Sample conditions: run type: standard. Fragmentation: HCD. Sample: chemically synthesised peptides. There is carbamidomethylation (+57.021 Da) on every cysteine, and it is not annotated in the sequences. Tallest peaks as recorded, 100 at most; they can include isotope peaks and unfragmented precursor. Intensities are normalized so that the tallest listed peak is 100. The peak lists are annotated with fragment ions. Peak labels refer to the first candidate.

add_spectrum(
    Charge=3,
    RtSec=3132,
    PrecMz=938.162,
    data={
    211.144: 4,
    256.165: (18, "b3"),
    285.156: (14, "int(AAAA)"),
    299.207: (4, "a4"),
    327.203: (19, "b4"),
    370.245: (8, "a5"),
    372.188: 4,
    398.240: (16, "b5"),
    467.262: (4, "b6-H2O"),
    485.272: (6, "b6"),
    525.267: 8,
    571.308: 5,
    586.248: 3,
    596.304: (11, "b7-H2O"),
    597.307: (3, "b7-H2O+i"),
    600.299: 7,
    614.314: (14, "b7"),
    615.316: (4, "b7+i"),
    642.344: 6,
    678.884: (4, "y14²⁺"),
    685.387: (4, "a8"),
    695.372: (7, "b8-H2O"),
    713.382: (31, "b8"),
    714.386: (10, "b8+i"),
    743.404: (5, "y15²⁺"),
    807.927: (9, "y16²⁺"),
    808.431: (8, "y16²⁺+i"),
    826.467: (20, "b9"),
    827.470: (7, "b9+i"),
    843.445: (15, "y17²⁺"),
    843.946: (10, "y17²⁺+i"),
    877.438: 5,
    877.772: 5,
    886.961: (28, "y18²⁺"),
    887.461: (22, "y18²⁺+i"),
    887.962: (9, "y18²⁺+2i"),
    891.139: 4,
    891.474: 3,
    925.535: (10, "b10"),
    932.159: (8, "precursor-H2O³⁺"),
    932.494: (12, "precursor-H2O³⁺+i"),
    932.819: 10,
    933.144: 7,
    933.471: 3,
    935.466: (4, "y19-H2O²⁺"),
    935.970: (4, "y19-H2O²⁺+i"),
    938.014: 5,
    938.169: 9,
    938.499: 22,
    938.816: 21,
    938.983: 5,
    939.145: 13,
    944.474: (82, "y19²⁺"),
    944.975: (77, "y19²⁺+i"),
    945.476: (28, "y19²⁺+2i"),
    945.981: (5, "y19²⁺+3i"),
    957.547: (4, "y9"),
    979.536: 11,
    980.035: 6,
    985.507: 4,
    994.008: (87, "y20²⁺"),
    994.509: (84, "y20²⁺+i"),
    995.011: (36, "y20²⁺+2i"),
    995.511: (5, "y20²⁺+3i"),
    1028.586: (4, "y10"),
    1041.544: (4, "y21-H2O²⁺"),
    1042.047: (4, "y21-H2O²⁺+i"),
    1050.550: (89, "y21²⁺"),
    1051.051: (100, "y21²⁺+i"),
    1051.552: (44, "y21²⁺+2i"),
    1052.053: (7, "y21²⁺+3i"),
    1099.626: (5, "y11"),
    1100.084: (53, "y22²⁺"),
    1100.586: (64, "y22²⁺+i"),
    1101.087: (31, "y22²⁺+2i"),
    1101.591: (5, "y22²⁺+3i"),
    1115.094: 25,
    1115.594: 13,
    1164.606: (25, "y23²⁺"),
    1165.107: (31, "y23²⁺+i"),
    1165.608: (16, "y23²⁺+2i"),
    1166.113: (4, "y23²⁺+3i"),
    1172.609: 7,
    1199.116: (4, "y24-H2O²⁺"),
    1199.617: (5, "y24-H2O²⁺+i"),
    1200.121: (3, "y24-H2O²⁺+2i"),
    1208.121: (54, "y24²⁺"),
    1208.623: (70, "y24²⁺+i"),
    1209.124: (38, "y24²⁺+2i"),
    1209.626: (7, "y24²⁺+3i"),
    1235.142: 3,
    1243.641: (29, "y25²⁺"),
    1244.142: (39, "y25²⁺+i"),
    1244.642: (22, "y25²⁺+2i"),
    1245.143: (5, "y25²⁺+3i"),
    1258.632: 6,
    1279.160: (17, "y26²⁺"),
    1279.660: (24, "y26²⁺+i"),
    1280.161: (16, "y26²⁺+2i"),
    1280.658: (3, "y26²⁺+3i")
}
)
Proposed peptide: AAIAASEVLVDSAEEGSLAAAAELAAQKR
Probability: 99%
PTMs: none
Calculated monoisotopic mass: 2811.4614 Da
Share of listed intensity explained: 88%
Backbone bonds with an ion: 16 of 28
Precursor neutral mass: 2811.464 Da
Stretches of unproven order: A1-I3, G16-L18, A21-R29